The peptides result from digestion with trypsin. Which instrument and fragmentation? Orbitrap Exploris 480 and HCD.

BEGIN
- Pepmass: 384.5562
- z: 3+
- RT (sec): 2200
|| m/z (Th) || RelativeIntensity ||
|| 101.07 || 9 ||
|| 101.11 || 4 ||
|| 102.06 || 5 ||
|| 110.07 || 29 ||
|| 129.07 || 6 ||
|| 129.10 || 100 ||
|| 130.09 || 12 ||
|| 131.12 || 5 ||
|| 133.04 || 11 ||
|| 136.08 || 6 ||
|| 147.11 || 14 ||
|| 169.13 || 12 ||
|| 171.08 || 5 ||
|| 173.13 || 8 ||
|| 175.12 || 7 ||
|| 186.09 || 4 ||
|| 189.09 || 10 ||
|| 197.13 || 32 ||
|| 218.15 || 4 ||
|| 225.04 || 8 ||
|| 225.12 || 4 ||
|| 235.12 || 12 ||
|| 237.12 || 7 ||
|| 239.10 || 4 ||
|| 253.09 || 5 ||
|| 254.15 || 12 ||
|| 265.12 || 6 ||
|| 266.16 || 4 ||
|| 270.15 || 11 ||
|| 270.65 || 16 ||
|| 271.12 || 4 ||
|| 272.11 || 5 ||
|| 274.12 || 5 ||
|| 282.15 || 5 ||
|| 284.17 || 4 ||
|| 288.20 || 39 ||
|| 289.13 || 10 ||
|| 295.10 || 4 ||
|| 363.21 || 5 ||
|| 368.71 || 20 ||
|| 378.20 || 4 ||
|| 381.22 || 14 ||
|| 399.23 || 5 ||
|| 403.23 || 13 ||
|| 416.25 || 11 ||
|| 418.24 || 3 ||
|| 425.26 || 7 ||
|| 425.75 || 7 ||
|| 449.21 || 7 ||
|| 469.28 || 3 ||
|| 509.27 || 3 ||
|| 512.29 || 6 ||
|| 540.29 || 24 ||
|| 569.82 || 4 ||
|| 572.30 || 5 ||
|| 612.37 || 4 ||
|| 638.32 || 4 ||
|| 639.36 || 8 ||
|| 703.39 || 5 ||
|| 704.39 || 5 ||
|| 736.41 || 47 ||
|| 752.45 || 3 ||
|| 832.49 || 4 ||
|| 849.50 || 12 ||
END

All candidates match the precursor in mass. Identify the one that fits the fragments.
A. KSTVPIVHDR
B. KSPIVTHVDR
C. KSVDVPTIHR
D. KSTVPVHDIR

Answer: D (KSTVPVHDIR).

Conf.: very strong
Marked peaks: 175.12 y1+, 288.20 y2+, 403.23 y3+, 540.29 y4+, 270.65 y4++, 639.36 y5+, 736.41 y6+, 368.71 y6++, 418.24 y7++, 512.29 y9++, 416.25 b4+, 612.37 b6+, 399.23 b4-NH3+, 101.11 a1+, 449.21 int(PVHD), 110.07 imm(H)